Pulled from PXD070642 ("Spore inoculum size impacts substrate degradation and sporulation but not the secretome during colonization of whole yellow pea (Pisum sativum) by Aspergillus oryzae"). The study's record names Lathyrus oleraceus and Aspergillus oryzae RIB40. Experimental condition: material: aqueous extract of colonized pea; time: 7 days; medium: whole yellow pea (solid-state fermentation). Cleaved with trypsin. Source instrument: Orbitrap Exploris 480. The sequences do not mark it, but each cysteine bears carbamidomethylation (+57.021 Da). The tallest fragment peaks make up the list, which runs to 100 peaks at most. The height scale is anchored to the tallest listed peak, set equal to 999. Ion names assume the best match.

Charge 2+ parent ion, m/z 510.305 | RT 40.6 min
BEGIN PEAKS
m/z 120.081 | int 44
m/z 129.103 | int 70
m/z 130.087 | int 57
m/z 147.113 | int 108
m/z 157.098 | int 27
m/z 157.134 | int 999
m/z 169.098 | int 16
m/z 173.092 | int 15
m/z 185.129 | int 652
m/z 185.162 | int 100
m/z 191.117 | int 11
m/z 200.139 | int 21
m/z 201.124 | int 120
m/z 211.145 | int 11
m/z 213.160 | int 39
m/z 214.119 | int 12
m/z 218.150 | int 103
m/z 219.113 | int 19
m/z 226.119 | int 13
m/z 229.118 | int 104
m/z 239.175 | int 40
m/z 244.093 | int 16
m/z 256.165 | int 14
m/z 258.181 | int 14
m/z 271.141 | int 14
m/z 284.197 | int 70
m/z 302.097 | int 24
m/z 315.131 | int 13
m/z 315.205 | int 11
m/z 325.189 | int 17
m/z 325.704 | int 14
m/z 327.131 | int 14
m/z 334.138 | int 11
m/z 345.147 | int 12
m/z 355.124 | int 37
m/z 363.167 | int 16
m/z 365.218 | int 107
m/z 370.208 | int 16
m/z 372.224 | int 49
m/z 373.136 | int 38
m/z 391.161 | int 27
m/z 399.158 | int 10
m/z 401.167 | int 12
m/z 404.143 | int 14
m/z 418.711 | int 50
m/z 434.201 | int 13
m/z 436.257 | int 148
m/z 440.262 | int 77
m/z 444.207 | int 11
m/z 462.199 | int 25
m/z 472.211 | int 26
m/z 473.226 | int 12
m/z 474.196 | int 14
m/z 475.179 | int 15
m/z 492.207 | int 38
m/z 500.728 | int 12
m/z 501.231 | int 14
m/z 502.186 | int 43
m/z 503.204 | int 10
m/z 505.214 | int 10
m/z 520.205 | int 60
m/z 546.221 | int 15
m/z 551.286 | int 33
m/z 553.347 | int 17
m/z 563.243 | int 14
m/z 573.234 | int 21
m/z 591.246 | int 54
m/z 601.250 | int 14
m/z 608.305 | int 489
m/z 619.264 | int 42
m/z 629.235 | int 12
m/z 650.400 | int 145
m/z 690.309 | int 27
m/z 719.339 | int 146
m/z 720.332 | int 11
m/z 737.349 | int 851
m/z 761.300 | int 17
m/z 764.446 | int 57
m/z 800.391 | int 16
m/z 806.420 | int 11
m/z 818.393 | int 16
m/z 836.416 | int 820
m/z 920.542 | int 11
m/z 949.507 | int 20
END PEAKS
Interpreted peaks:
mz,ion
129.10,a2
157.10,b2
256.17,b3
325.70,y6²⁺
370.21,b4
440.26,y4
553.35,y5
650.40,y6
764.45,y7
920.54,y9
Assignment: VGVNPLPAPR
Estimated probability: 65%
Alternative assignments: none of these (prob. 35%)
Precursor neutral mass: 1018.595 Da